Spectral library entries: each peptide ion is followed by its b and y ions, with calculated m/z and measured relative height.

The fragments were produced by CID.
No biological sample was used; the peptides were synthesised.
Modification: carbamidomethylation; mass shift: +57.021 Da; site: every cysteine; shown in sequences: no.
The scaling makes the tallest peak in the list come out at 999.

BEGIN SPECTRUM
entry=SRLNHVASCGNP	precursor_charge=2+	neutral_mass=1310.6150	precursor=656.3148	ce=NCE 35
mz 598.783; rel 999; annotation b11²⁺,
mz 707.395; rel 95; annotation b6,
mz 778.432; rel 88; annotation b7,
mz 608.326; rel 51; annotation b5,
mz 605.235; rel 34; annotation y6,
mz 534.198; rel 28; annotation y5,
mz 865.464; rel 26; annotation b8,
mz 541.762; rel 19; annotation b10²⁺,
mz 471.267; rel 16; annotation b4,
mz 513.251; rel 16; annotation b9²⁺,
mz 1082.516; rel 13; annotation b10,
mz 704.303; rel 11; annotation y7,
mz 841.362; rel 11; annotation y8,
mz 447.166; rel 9; annotation y4,
mz 1196.559; rel 9; annotation b11,
mz 612.799; rel 8; annotation y11²⁺,
mz 1025.495; rel 8; annotation b9,
mz 389.720; rel 6; annotation b7²⁺,
mz 357.224; rel 5; annotation b3,
mz 1068.489; rel 4; annotation y10,
mz 244.140; rel 4; annotation b2,
mz 955.405; rel 3; annotation y9,
mz 287.135; rel 3; annotation y3,
mz 230.114; rel 3; annotation y2,
mz 478.206; rel 3; annotation y9²⁺,
mz 354.201; rel 2; annotation b6²⁺,
mz 433.236; rel 1; annotation b8²⁺,
mz 421.185; rel 1; annotation y8²⁺
END SPECTRUM

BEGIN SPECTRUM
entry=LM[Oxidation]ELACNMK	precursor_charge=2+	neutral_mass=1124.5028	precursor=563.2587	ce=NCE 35
mz 865.391; rel 999; annotation y7,
mz 623.264; rel 407; annotation y5,
mz 736.348; rel 251; annotation y6,
mz 506.717; rel 211; annotation y8²⁺,
mz 552.227; rel 200; annotation y4,
mz 390.169; rel 186; annotation b3,
mz 261.127; rel 173; annotation b2,
mz 503.253; rel 160; annotation b4,
mz 392.196; rel 65; annotation y3,
mz 979.405; rel 41; annotation b8,
mz 848.364; rel 36; annotation b7,
mz 574.291; rel 33; annotation b5,
mz 278.153; rel 32; annotation y2,
mz 734.321; rel 31; annotation b6,
mz 1012.426; rel 27; annotation y8,
mz 433.199; rel 20; annotation y7²⁺,
mz 312.136; rel 5; annotation y5²⁺,
mz 276.617; rel 4; annotation y4²⁺,
mz 368.678; rel 3; annotation y6²⁺
END SPECTRUM

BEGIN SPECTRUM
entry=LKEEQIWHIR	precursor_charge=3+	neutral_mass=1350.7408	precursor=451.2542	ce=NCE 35
mz 555.788; rel 999; annotation y8²⁺,
mz 611.341; rel 676; annotation y4,
mz 619.836; rel 610; annotation y9²⁺,
mz 425.262; rel 519; annotation y3,
mz 426.746; rel 185; annotation y6²⁺,
mz 306.174; rel 155; annotation y4²⁺,
mz 242.186; rel 145; annotation b2,
mz 628.330; rel 143; annotation b5,
mz 741.414; rel 133; annotation b6,
mz 288.203; rel 132; annotation y2,
mz 362.716; rel 126; annotation y5²⁺,
mz 724.425; rel 111; annotation y5,
mz 491.267; rel 105; annotation y7²⁺,
mz 175.119; rel 94; annotation y1,
mz 532.780; rel 89; annotation b8²⁺,
mz 371.211; rel 67; annotation b6²⁺,
mz 371.229; rel 67; annotation b3,
mz 213.135; rel 58; annotation y3²⁺,
mz 589.322; rel 55; annotation b9²⁺,
mz 500.271; rel 54; annotation b4,
mz 464.250; rel 29; annotation b7²⁺,
mz 852.484; rel 25; annotation y6,
mz 314.669; rel 18; annotation b5²⁺,
mz 927.493; rel 11; annotation b7,
mz 186.118; rel 5; annotation b3²⁺,
mz 981.526; rel 4; annotation y7,
mz 1110.569; rel 3; annotation y8,
mz 1064.552; rel 3; annotation b8
END SPECTRUM

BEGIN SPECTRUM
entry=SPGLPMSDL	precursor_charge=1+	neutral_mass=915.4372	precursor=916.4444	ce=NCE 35
mz 562.254; rel 999; annotation y5,
mz 785.350; rel 390; annotation b8,
mz 583.291; rel 63; annotation b6,
mz 732.360; rel 50; annotation y7,
mz 829.412; rel 44; annotation y8,
mz 675.338; rel 39; annotation y6,
mz 670.323; rel 36; annotation b7,
mz 334.161; rel 29; annotation y3,
mz 355.198; rel 19; annotation b4,
mz 452.250; rel 14; annotation b5,
mz 465.201; rel 9; annotation y4
END SPECTRUM